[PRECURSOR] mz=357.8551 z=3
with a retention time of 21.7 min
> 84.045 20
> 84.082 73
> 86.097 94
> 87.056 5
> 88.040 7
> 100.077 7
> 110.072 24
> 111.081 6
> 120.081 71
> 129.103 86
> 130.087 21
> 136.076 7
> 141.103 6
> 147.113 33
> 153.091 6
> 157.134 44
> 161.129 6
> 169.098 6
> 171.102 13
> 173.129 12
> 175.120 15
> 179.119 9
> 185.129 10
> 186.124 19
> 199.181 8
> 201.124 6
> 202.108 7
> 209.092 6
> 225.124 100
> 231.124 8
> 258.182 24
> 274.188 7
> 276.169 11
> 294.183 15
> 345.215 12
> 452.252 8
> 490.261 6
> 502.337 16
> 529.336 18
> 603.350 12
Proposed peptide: TNKEFSAFK [very likely, 90%]
PTMs: none
Formula: C49H74N12O15
Monoisotopic mass: 1070.5397 Da
Precursor error: +3.5 ppm
Backbone bonds with an ion: 3 of 8
From protein: Zinc ribbon domain protein (KsCSTR_46720, Q1PW64)
Protein's organism: Kuenenia stuttgartiensis
Fragment assignments: 84.045 is immonium E-H2O | 84.082 is immonium K-NH3 | 87.056 is immonium N | 120.081 is immonium F | 129.103 is y1-H2O | 130.087 is y1-NH3 | 147.113 is y1 | 276.169 is y2-H2O | 294.183 is y2 | 452.252 is y4

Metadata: Species in the dataset: Candidatus Kuenenia stuttgartensis and Candidatus Brocadia sapporoensis. The enzyme used for digestion was trypsin. Fragmentation was carried out by HCD, with Q Exactive as the instrument.